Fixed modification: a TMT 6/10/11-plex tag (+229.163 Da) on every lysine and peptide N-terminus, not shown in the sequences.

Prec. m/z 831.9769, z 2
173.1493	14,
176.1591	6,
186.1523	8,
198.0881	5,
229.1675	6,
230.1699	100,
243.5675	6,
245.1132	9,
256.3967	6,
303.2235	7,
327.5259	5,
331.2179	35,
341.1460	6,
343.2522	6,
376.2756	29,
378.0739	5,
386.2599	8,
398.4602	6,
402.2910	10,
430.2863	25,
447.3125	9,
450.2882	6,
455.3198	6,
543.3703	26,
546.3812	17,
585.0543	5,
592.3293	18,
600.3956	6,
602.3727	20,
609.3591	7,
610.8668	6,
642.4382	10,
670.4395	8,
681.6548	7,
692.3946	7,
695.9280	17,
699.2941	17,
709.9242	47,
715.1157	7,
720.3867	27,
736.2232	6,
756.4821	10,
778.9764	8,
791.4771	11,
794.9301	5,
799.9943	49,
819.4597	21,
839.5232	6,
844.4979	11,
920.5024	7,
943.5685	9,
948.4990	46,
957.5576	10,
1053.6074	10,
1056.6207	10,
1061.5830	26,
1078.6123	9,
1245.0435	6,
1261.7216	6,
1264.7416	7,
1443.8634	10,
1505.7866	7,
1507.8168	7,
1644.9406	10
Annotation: 245.11 is y2; 602.37 is y3; 844.50 is y5; 943.57 is y6; 331.22 is b1; 592.33 is b3; 720.39 is b4; 819.46 is b5; 948.50 is b6; 1061.58 is b7; 709.92 is b8 2+; 1053.61 is y7-H2O; 303.22 is a1; 450.29 is a2; 692.39 is a4; 920.50 is a6; 600.40 is EIK internal; 230.17 is cleaved tag
Ranking: {"TFNQVEIKPE": "high, 99%"}
Modified residues: only the fixed ones; Chemical formula: C70[13C]8H125N15[15N]2O22; Theoretical neutral mass: 1661.9394 Da; Mass error: -0.1 ppm; Share of listed intensity explained: 47%; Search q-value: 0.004; Protein: 40S ribosomal protein S15 (RPS15, A0A8C0NJG2); Protein positions: 107-116; Measured neutral mass: 1661.939 Da; Peptide ends: one end was not made by the enzyme; Residues the ladder does not order: F2-N3, P9-E10

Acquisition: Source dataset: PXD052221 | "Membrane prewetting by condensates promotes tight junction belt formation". This sample is of Canis lupus familiaris origin. Experimental condition: strain: MDCK-II. The protease here was trypsin. Acquisition instrument: Orbitrap Fusion Lumos.